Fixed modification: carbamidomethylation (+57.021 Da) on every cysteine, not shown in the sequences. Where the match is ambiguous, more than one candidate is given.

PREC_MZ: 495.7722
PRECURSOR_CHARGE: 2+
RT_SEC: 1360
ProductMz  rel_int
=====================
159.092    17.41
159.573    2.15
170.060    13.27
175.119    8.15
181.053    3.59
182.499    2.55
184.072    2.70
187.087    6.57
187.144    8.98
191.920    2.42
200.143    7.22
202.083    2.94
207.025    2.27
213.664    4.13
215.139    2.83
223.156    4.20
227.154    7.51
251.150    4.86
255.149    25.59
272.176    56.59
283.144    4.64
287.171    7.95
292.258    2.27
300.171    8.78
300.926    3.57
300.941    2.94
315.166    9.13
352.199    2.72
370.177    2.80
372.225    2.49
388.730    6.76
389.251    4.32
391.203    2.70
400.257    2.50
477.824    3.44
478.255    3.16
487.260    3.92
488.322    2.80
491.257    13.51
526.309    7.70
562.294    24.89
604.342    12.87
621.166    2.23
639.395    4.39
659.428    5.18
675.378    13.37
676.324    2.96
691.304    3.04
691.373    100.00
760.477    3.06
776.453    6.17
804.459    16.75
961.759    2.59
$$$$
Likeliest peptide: WISSQK(hib)R (confidence 0.45); or WLSSQK(hib)R (confidence 0.45)
Neutral mass: 989.530 Da
Interpreted peaks (top candidate):
  691.373 y5
  272.176 a2
  159.092 imm W
  804.459 y6
  604.342 y4
  300.171 b2
  175.119 y1
  389.251 y2
  487.260 p-17(2+)
  372.225 y2-17

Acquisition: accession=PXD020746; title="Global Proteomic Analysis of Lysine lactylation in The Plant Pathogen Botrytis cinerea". The sample: organism: Botrytis cinerea; strain: B05.10; material: mycelium; genotype: wild type; medium: YEPD; extract: anti-lactyllysine enriched tryptic peptides. Cleaved with trypsin. Instrument: Q Exactive HF; fragmentation: HCD.